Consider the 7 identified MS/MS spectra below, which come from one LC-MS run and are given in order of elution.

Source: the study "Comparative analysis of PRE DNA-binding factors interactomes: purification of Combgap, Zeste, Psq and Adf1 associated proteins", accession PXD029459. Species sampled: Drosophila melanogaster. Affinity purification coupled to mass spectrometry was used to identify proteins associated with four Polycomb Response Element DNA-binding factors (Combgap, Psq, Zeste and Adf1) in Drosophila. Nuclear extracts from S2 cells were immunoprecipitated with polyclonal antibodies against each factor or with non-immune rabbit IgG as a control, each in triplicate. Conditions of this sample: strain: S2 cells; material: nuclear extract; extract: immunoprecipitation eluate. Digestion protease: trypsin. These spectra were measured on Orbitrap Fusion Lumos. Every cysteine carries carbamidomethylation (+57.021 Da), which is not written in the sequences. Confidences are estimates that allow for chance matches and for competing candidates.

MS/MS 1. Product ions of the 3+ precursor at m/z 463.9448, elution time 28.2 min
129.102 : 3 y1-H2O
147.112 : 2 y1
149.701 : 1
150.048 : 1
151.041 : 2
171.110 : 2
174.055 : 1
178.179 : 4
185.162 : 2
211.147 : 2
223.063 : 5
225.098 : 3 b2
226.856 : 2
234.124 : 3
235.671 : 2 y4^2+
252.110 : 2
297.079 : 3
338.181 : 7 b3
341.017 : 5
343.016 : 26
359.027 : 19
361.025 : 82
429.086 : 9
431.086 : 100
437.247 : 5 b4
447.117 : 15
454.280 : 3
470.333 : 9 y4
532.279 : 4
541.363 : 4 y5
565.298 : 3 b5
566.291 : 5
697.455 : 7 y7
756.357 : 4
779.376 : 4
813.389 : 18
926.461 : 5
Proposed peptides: {"SHIVQQGVAPIIK": 0.90}
Matched intensity: 12% | Order not fixed by the main ion series: S1-H2, G7-V8, P10-I12

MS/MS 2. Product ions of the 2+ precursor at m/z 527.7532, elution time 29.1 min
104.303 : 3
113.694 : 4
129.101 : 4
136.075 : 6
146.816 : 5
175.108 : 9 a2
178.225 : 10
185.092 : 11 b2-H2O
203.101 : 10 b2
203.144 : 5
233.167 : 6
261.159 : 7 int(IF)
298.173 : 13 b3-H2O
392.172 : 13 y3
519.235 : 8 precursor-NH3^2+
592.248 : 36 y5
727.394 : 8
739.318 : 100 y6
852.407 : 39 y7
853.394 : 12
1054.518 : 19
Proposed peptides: {"TTIFAEGCR": 0.99}
Matched intensity: 75% | Order not fixed by the main ion series: A5-E6, G7-R9

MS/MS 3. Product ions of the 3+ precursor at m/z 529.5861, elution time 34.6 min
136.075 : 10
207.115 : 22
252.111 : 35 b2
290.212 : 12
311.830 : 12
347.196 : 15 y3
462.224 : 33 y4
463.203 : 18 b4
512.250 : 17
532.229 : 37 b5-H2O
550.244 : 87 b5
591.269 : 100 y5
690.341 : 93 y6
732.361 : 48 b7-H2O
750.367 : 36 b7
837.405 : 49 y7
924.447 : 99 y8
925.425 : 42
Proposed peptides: {"NHPNSLSFVEDAEK": 0.99}
Matched intensity: 85% | Order not fixed by the main ion series: N1-H2, P3-N4, A12-K14

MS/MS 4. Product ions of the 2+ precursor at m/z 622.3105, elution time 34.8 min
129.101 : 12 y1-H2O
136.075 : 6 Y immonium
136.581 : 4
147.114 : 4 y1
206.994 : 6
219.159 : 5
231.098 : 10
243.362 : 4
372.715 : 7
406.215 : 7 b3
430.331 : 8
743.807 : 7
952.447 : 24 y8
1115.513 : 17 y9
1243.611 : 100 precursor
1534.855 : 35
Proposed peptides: {"KYNGIFDCVK": 0.90}
Matched intensity: 66% | Order not fixed by the main ion series: G4-V9

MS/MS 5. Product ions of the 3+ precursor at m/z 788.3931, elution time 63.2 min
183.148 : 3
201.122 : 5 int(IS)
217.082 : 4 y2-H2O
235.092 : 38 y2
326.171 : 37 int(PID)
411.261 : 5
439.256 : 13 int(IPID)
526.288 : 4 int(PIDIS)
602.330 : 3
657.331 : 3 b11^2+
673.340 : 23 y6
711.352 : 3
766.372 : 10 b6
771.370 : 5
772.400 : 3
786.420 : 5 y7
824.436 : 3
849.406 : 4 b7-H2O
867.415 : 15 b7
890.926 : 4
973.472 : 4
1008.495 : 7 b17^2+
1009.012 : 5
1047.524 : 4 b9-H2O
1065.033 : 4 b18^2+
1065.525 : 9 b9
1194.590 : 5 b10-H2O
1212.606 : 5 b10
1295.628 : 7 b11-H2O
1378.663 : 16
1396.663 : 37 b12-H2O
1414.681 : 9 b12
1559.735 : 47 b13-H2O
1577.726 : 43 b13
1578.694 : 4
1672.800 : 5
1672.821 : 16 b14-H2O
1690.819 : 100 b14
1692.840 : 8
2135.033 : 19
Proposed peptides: {"KHEELETPTFTTYIPIDISE": 0.99}
Matched intensity: 84% | Order not fixed by the main ion series: K1-E6, P8-T9, P15-D17, S19-E20

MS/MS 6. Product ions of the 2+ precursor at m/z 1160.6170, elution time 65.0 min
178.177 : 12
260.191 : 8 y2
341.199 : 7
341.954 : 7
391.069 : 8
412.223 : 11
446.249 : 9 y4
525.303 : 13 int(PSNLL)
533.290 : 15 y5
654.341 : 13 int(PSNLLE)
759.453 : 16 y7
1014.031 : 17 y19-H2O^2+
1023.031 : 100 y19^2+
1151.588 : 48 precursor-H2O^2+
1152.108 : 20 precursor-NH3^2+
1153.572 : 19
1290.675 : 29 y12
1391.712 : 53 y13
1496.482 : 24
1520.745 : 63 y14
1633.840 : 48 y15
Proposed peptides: {"FKPSNLLETSESLDLLSGEIK": 0.90}
Matched intensity: 84% | Order not fixed by the main ion series: F1-K2, P3-L6, S10-D14, G18-E19, I20-K21

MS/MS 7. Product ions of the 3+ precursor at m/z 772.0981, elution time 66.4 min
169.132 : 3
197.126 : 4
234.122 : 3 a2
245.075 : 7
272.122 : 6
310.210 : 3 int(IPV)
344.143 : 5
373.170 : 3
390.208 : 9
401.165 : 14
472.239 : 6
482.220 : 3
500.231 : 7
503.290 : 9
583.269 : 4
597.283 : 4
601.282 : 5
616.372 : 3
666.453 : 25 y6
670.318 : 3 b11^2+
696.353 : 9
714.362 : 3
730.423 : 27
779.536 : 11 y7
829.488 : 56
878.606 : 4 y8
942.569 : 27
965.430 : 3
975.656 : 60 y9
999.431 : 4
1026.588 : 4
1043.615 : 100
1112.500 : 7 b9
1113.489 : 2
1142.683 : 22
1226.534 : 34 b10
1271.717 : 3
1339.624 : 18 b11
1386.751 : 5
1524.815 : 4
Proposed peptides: {"NFEEVHQDLNIPVLPPLLVK": 0.90}
Matched intensity: 32% | Order not fixed by the main ion series: N1-L9, P15-K20